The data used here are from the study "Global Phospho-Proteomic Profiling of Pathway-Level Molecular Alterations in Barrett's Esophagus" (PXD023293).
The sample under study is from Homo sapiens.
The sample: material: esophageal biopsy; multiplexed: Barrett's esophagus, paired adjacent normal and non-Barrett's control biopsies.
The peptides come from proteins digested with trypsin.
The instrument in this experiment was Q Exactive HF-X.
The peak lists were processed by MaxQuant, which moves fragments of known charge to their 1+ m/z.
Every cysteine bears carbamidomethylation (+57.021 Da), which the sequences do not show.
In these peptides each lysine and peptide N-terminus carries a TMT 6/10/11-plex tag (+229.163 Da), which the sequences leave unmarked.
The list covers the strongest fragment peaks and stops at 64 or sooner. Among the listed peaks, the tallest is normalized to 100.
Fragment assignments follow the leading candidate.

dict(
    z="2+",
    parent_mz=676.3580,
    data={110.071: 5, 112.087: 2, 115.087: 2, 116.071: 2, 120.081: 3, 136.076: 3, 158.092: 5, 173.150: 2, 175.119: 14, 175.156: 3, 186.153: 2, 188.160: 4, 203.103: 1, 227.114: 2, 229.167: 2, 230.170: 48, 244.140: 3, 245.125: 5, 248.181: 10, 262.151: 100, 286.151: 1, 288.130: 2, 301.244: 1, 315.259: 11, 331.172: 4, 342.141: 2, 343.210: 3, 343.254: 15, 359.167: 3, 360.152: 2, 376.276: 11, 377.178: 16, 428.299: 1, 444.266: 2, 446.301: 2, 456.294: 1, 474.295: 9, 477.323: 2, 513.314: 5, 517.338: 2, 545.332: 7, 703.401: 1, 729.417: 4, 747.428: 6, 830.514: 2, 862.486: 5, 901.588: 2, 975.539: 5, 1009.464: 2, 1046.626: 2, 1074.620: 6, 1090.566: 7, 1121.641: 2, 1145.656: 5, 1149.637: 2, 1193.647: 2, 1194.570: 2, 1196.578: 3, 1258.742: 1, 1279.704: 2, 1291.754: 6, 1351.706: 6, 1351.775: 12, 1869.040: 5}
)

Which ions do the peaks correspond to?
175.119 [y1 +R], 262.151 [y2 +S], 377.178 [y3 +N[Deamidated]], 1009.464 [y9], 343.254 [b1 +I], 474.295 [b2 +M], 545.332 [b3 +A], 747.428 [b5 +TT], 975.539 [b7 +ID], 1090.566 [b8 +N[Deamidated]], 158.092 [y1-NH3], 244.140 [y2-H2O], 245.125 [y2-NH3], 359.167 [y3-H2O], 360.152 [y3-NH3], 729.417 [b5-H2O], 315.259 [a1], 446.301 [a2], 517.338 [a3], 1351.706 [prec], 203.103 [TT internal], 112.087 [imm R-NH3], 230.170 [cleaved tag]

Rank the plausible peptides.
IMATTIDN[Deamidated]SR, probability 99%

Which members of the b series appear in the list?
b1, b2, b3, b5, b7 and b8.

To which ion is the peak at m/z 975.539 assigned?
At m/z 975.539 the ion is b7, which denotes the first 7 residues (IMATTID), charge 1+.